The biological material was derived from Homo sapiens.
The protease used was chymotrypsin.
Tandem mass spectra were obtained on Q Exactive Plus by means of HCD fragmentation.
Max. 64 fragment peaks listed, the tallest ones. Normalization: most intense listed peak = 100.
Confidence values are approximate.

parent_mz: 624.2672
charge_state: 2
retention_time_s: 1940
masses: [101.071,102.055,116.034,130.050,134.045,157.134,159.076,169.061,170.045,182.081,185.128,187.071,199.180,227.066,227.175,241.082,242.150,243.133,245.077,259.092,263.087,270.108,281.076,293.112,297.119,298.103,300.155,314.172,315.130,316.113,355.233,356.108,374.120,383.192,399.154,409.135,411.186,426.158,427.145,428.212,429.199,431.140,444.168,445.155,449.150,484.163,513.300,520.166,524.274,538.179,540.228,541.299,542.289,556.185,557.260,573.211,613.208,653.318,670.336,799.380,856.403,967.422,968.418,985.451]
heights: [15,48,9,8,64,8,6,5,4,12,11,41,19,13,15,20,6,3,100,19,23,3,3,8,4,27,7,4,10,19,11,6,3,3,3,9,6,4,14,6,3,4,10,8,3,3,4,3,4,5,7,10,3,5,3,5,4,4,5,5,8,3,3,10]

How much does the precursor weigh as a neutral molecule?
M = (m/z − 1.00728) × 2 = 1246.520 Da.

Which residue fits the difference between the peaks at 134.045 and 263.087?
Difference 129.042, in line with glutamate (E) (residue mass 129.043).

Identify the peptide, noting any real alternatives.
#1 LLQGEEEGEED (confidence 0.99)

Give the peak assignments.
134.05: y(1) | 263.09: y(2) | 449.15: y(4) | 227.18: b(2) | 355.23: b(3) | 541.30: b(5) | 670.34: b(6) | 799.38: b(7) | 856.40: b(8) | 985.45: b(9) | 116.03: y(1)-H2O | 245.08: y(2)-H2O | 374.12: y(3)-H2O | 431.14: y(4)-H2O | 524.27: b(5)-NH3 | 653.32: b(6)-NH3 | 968.42: b(9)-NH3 | 199.18: a(2) | 513.30: a(5) | 159.08: internal-GE-CO | 169.06: internal-GE-H2O | 187.07: internal-GE | 241.08: internal-EE-H2O | 242.15: internal-LQ | 259.09: internal-EE | 297.12: internal-QGE-H2O | 298.10: internal-GEE-H2O | 315.13: internal-QGE | 316.11: internal-GEE | 428.21: internal-LQGE | 445.16: internal-GEEE | 101.07: Q immonium | 102.06: E immonium